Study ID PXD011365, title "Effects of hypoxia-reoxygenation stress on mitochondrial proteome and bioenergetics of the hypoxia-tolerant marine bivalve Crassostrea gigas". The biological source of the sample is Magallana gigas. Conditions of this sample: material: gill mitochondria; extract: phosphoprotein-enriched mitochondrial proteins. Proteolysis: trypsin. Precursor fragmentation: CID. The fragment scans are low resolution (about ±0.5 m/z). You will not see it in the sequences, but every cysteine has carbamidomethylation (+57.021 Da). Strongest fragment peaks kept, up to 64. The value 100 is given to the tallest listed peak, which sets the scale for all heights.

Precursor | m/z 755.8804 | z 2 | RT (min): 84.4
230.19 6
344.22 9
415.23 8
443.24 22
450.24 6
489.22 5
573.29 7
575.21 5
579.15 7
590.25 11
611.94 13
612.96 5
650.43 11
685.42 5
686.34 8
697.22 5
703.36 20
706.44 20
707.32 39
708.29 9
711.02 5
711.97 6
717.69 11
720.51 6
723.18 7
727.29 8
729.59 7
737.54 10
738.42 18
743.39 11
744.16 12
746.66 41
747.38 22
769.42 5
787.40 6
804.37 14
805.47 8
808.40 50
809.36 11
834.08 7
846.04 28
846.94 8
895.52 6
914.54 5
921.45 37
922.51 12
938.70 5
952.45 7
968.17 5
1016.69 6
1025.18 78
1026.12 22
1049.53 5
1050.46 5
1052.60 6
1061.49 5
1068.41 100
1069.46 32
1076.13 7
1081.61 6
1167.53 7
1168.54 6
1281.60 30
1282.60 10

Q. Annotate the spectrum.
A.
| m/z | ion |
|---|---|
| 230.19 | b2 |
| 344.22 | b3 |
| 415.23 | a4 |
| 443.24 | b4 |
| 450.24 | y4 |
| 573.29 | b5-NH3 |
| 579.15 | y5 |
| 590.25 | b5 |
| 650.43 | y6 |
| 685.42 | b6-H2O |
| 686.34 | b6-NH3 |
| 703.36 | b6 |
| 707.32 | y7 |
| 708.29 | y7 13C |
| 746.66 | precursor-H2O²⁺ |
| 787.40 | b7-NH3 |
| 804.37 | b7 |
| 805.47 | b7 13C |
| 808.40 | y8 |
| 809.36 | y8 13C |
| 914.54 | b9-H2O |
| 921.45 | y9 |
| 922.51 | y9 13C |
| 1061.49 | b10 |
| 1068.41 | y10 |
| 1069.46 | y10 13C |
| 1167.53 | y11 |
| 1168.54 | y11 13C |
| 1281.60 | y12 |
| 1282.60 | y12 13C |

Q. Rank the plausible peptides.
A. TQNVFLTGAEMTAK (99%)

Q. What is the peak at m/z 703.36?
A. mz=703.36; ion=b6; description=the first 6 residues (TQNVFL), charge 1+